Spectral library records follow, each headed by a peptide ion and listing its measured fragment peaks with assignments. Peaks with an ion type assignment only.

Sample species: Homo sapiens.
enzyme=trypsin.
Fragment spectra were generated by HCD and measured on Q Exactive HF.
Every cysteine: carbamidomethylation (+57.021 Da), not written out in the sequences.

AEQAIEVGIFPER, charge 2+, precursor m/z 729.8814
946.497 999 <y8>; 718.387 733 <y6>; 329.145 538 <b3>; 1059.580 484 <y9>; 817.455 479 <y7>;
400.182 430 <b4>; 1130.618 366 <y10>; 548.281 314 <y4>; 175.119 293 <y1>; 401.213 273 <y3>;
201.086 234 <b2>; 120.080 221 <imm. F>; 173.092 178 <a2>; 384.187 175 <y3-17>; 661.363 137 <y5>;
201.123 132 <int(EV-28)>; 311.134 128 <b3-18>; 227.102 105 <int(PE)>; 258.108 83 <int(EQ)>; 200.102 83 <int(QA)>;
513.267 82 <b5>; 243.133 78 <int(IE)>; 382.171 75 <b4-18>; 928.484 71 <y8-18>; 199.107 71 <int(PE-28)>;
286.139 71 <int(EVG)>; 229.118 70 <int(EV)>; 215.139 68 <int(IE-28)>; 172.107 67 <int(QA-28)>; 314.169 64 <int(AIE)>;
312.119 63 <b3-17>
Conf.: firm, 99%

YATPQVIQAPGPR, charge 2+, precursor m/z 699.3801
1062.602 999 <y10>; 738.425 937 <y7>; 837.490 906 <y8>; 531.808 711 <y10^2>; 235.107 664 <b2>;
136.076 596 <imm. Y>; 226.118 567 <int(PQ)>; 625.340 520 <y6>; 325.187 371 <int(PQV)>; 965.548 369 <y9>;
207.112 303 <a2>; 426.244 291 <y4>; 523.292 227 <y10-17^2>; 175.119 223 <y1>; 272.172 187 <y2>
Conf.: firm, 99%

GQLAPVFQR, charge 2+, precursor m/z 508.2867
646.366 999 <y5>; 186.087 981 <b2>; 717.403 403 <y6>; 830.486 357 <y7>; 169.060 321 <b2-17>;
299.170 314 <b3>; 175.118 249 <y1>; 120.081 156 <imm. F>; 450.245 121 <y3>; 323.687 117 <y5^2>;
433.218 95 <y3-17>; 629.340 83 <y5-17>; 158.092 77 <a2>; 700.378 61 <y6-17>
Conf.: firm, 99%

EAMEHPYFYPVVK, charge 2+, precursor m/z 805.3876
442.302 999 <y4>; 136.076 938 <imm. Y>; 147.112 922 <y1>; 246.180 860 <y2>; 129.102 801 <y1-18>;
1168.474 723 <b9>; 1012.553 681 <y8>; 598.228 628 <b5>; 1005.411 585 <b8>; 130.086 528 <y1-17>;
570.234 500 <a5>; 197.128 363 <int(PV)>; 408.191 346 <int(PYF)>; 120.080 306 <imm. F>; 201.087 300 <b2>;
1150.462 299 <b9-18>; 267.108 260 <int(EH)>; 169.133 260 <int(PV-28)>; 580.217 201 <b5-18>; 1149.617 195 <y9>;
261.122 180 <int(PY)>; 767.374 177 <int(PYFYPV)>; 332.127 176 <b3>; 228.169 169 <y2-18>; 296.197 168 <int(PVV)>;
796.387 162 <precursor-18^2>; 261.089 161 <int(ME)>; 398.149 134 <int(MEH)>
Conf.: firm, 99%